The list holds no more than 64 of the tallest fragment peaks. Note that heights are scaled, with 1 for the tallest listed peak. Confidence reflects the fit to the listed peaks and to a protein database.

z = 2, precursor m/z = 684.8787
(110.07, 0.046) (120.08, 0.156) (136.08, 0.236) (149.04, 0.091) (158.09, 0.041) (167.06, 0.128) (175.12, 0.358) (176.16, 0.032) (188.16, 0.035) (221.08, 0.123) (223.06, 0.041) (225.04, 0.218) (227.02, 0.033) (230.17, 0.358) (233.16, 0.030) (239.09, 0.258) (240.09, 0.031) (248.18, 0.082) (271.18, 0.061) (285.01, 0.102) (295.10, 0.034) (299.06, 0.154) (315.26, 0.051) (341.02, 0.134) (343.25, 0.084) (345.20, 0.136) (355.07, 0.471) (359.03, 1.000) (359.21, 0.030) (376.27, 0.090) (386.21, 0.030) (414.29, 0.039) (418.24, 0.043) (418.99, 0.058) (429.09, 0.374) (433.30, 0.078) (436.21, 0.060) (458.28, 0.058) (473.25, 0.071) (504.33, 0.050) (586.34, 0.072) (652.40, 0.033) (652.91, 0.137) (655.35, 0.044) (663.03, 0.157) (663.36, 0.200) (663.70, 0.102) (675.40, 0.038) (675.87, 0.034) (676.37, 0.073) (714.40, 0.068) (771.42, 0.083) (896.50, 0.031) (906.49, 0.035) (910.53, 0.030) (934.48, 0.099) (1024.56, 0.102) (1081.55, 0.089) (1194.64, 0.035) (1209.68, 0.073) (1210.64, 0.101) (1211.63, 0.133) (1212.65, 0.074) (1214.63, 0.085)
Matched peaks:
175.12	y1
655.35	y5
896.50	y7
1024.56	y8
345.20	b1
473.25	b2
586.34	b3
714.40	b4
771.42	b5
934.48	b6
1081.55	b7
1194.64	b8
158.09	y1-NH3
271.18	y2-NH3
418.24	y3-NH3
906.49	a6
675.87	prec-H2O++
676.37	prec-NH3++
120.08	immonium F
136.08	immonium Y
230.17	cleaved tag
Peptide candidates:
  [TMT6plex]-DQLQGYFIR | 99%
Modifications: a TMT 6/10/11-plex tag on the N-terminus
Observed mass: 1367.743 Da
Stretches of unproven order: none

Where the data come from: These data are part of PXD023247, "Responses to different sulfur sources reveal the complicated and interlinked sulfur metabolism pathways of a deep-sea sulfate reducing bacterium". Sampled organism(s): Oceanidesulfovibrio marinus. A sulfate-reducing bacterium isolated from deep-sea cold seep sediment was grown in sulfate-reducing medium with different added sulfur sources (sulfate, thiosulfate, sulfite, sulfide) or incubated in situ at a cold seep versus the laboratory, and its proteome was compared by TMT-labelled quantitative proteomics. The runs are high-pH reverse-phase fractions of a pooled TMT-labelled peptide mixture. The sample: run type: fraction series; strain: CS1; material: cells. Cleaved with trypsin. Which instrument and fragmentation? Q Exactive Plus and HCD.